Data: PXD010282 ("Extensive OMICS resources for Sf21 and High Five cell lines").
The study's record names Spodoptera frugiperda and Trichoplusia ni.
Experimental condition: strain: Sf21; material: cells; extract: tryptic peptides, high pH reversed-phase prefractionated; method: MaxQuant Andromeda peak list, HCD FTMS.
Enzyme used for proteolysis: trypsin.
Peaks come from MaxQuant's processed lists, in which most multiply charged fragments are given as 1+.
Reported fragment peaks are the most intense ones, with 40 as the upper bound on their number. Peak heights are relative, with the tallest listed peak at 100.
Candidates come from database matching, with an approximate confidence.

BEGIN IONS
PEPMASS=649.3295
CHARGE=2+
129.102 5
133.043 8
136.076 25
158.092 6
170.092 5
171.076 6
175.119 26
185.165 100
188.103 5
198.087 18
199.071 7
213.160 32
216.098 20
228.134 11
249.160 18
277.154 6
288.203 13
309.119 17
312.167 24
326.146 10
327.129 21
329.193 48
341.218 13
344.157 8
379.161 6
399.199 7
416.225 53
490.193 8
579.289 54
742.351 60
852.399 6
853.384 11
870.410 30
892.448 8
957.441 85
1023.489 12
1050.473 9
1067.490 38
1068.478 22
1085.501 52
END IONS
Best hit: LVQSQYYSPGR [very high, 99%]
Modified residues: none; Molecular formula: C58H88N16O18; Theoretical neutral mass: 1296.6463 Da; Precursor error: -1.4 ppm; Intensity explained: 84%; Bonds covered: 8 of 10; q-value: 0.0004; Protein match: GPI transamidase component PIG-T (LOC126911522, A0A2H1VA38); Protein positions: 394-404; Species: Spodoptera frugiperda; Precursor neutral mass: 1296.644 Da; Residues the ladder does not order: L1-V2, P9-G10
Identified fragments:
ion	m/z
a2	185.165
y8	957.441
y6	742.351
y5	579.289
y4	416.225
y9	1085.501
y3	329.193
y9-H2O	1067.490
b2	213.160
y7	870.410
y1	175.119
imm Y	136.076
y3-NH3	312.167
y9-NH3	1068.478
int QS	216.098
int QS-H2O	198.087
b3	341.218
y7-NH3	853.384
int VQ	228.134
int QSQ-H2O	326.146
int QSQ	344.157
y4-NH3	399.199
y7-H2O	852.399
y1-NH3	158.092
int SQY	379.161
int QS-CO	188.103